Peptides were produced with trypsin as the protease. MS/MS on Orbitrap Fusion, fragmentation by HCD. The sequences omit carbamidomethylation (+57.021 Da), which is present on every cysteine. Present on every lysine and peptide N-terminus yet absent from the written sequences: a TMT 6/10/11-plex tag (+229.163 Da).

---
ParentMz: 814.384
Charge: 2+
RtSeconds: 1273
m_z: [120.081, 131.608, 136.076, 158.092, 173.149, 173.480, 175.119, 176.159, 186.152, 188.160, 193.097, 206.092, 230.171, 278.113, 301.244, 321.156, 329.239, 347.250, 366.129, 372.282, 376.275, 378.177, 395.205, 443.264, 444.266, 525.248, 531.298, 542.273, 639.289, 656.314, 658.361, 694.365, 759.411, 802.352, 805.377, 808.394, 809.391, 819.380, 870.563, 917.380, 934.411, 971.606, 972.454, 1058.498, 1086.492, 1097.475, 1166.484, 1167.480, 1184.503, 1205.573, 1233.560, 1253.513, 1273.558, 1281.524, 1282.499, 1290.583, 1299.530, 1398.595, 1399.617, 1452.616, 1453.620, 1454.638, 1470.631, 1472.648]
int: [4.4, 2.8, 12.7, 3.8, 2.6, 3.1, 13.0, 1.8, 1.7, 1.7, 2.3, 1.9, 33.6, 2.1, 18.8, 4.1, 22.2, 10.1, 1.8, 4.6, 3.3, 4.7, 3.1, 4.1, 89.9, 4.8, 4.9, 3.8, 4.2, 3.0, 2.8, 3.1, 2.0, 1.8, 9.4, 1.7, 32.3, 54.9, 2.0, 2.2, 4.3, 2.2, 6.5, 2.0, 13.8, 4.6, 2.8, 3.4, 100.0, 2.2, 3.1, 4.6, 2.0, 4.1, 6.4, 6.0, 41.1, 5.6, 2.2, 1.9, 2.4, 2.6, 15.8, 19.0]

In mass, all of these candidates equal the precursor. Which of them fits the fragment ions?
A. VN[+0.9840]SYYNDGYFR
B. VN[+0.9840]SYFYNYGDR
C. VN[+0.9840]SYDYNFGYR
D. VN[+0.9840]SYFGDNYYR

Answer: C

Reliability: very high
Labelled peaks:
120.08,Imm-F
136.08,Imm-Y
158.09,y1-NH3
175.12,y1
230.17,tag ion
278.11,int(YN)
301.24,a1
321.16,y2-NH3
329.24,b1
366.13,int(N[+0.9840]SY)
378.18,y3-NH3
395.21,y3
444.27,b2
525.25,y4-NH3
531.30,b3
542.27,y4
639.29,y5-NH3
656.31,y5
694.37,b4
802.35,y6-NH3
805.38,precursor-H2O++
809.39,b5
819.38,y6
917.38,y7-NH3
934.41,y7
972.45,b6
1058.50,a7
1086.49,b7
1097.48,y8
1166.48,y9-H2O
1167.48,y9-NH3
1184.50,y9
1205.57,a8
1233.56,b8
1273.56,b9-NH3
1281.52,y10-H2O
1282.50,y10-NH3
1290.58,b9
1299.53,y10